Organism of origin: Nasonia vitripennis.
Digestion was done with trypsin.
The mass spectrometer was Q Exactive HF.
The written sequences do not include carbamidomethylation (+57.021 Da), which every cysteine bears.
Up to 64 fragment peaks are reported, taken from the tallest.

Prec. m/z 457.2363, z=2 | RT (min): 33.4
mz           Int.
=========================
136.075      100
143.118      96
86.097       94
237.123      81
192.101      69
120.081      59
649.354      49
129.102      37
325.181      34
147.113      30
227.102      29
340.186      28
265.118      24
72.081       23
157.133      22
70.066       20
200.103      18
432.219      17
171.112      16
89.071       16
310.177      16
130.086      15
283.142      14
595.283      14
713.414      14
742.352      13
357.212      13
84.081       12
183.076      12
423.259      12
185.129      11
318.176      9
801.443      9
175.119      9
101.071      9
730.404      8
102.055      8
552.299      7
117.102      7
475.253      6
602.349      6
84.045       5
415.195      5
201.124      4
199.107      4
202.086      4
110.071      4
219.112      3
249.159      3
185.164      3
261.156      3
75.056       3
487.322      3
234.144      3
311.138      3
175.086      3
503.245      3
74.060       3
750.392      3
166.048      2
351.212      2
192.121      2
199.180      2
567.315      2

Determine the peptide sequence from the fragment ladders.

The precursor sits at m/z 457.2363 with charge 2+, so the neutral mass is 912.458 Da.

From the C-terminus, the y series, with water plus one proton (19.018) as its origin:
y1 147.113: +128.095 = K
y2 310.177: +163.064 = Y
y3 423.259: +113.082 = L/I
y4 552.299: +129.040 = E
y5 649.354: +97.055 = P
Spacing between the final y ion and MH+: 264.11 = tentatively T + Y, order unknown

These steps get as far as <264.11>PELYK, leaving the gaps open. L = Leu or Ile.

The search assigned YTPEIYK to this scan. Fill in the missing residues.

The gap of 264.11 is YT, calculated 264.111.
Total: 912.459 Da calculated, 912.458 Da from the precursor.

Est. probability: 99%
Fragment assignments: immonium Y 136.075; immonium L/I 86.097; a(2) 237.123; y(5) 649.354; y(1)-H2O 129.102; y(5)++ 325.181; y(1) 147.113; internal PE 227.102; internal PEI 340.186; b(2) 265.118; immonium P 70.066; y(2) 310.177; y(1)-NH3 130.086; immonium K-NH3 84.081; y(3) 423.259; immonium E 102.055; y(4) 552.299; immonium E-H2O 84.045; internal TP 199.107; internal PEIY 503.245; immonium T 74.060
Likely co-fragmented peptide: GIFYNGNK/2 at m/z 456.73, with b(2) 171.112; y(2) 261.156; y(3) 318.176; y(4) 432.219; b(5) 595.283; y(6) 742.352